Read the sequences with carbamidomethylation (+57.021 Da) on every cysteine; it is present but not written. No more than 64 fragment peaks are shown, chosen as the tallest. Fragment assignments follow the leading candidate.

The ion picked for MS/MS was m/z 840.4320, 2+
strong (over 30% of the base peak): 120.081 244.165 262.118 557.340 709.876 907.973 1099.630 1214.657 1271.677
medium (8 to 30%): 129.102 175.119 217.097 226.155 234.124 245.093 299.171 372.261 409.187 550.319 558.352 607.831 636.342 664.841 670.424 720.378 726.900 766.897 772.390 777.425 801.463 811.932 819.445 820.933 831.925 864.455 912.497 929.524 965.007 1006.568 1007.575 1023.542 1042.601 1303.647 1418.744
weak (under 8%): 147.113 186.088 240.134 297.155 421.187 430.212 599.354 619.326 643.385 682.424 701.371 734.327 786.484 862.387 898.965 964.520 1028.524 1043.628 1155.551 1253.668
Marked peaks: {"147.113": "y1", "244.165": "y2", "372.261": "y3", "557.340": "y5", "670.424": "y6", "801.463": "y7", "929.524": "y8", "1042.601": "y9", "1099.630": "y10", "550.319": "y10²⁺", "1214.657": "y11", "607.831": "y11²⁺", "1271.677": "y12", "636.342": "y12²⁺", "1418.744": "y13", "709.876": "y13²⁺", "766.897": "y14²⁺", "262.118": "b2", "409.187": "b3", "129.102": "y1-H2O", "226.155": "y2-H2O", "912.497": "y8-NH3", "245.093": "b2-NH3", "234.124": "a2", "831.925": "p-NH3²⁺", "186.088": "int(GQ)", "299.171": "int(GLQ)", "430.212": "int(GLQM)", "120.081": "Imm-F"}
Interpretation: FNFGN[Deamidated]GLQMLGQKPK
P(correct): 99%
Competing matches: nothing close
Modifications: deamidation on N5
Monoisotopic mass: 1678.8501 Da
Mass error: -0.4 ppm
Share of listed intensity explained: 69%
Source protein: Fatty acid CoA ligase Acsl3 (ACSL3, O95573)
Position in protein: 145-159
Observed mass: 1678.849 Da
Order not shown by the fragments: G11-Q12

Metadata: In terms of species, the sample is from Homo sapiens. Fragmentation by HCD.